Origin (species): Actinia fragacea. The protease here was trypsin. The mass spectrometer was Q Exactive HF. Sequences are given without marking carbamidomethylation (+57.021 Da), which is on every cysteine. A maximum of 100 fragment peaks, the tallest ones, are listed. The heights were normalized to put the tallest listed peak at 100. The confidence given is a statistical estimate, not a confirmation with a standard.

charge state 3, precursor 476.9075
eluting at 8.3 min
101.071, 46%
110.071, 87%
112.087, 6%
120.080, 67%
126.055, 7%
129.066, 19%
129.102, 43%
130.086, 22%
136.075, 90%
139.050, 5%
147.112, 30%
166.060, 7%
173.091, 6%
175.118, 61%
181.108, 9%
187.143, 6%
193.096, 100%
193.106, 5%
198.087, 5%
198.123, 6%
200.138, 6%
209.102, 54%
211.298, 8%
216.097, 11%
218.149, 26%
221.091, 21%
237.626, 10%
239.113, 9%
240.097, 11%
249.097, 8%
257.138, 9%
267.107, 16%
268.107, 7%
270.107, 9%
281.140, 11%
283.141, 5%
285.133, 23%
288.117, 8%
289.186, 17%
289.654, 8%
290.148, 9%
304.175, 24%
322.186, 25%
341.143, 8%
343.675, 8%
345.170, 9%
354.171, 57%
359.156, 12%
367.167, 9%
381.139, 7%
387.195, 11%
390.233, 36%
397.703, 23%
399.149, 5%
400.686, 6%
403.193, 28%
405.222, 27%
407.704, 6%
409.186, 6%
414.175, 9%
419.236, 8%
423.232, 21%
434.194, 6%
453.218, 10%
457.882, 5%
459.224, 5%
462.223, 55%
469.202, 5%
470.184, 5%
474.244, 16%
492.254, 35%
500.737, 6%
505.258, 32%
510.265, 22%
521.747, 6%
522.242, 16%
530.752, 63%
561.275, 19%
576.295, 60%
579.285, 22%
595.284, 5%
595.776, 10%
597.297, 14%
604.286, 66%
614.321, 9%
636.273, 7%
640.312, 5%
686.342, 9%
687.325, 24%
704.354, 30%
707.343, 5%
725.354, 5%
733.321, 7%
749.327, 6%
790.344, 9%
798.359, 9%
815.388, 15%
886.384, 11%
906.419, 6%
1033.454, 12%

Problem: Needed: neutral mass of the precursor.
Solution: Result 1427.701 Da; calc: (m/z − 1.00728) × 3.

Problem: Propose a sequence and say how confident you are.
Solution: HALTSSQQADTAAK
Confidence in the match: very high, 99%

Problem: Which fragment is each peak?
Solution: [(101.071, "immonium Q"), (110.071, "immonium H"), (129.102, "y1-H2O"), (130.086, "y1-NH3"), (147.112, "y1"), (181.108, "a2"), (200.138, "y2-H2O"), (209.102, "b2"), (218.149, "y2"), (270.107, "internal ADT-H2O"), (288.117, "internal ADT"), (289.186, "y3"), (290.148, "b6-H2O 2+"), (304.175, "b3-H2O"), (322.186, "b3"), (343.675, "y7-H2O 2+"), (359.156, "internal ADTA"), (390.233, "y4"), (405.222, "b4-H2O"), (407.704, "y8-H2O 2+"), (423.232, "b4"), (492.254, "b5-H2O"), (505.258, "y5"), (510.265, "b5"), (576.295, "y6"), (579.285, "b6-H2O"), (597.297, "b6"), (686.342, "y7-H2O"), (687.325, "y7-NH3"), (704.354, "y7"), (707.343, "b7-H2O"), (725.354, "b7"), (815.388, "y8-NH3")]

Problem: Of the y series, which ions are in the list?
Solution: y1, y2, y3, y4, y5, y6 and y7.

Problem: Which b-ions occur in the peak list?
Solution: b2, b3, b4, b5, b6 and b7.

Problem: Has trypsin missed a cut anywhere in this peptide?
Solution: Count: 0.

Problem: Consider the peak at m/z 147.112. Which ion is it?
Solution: Peak at m/z 147.112, assigned y1: the last residue (K), charge 1+.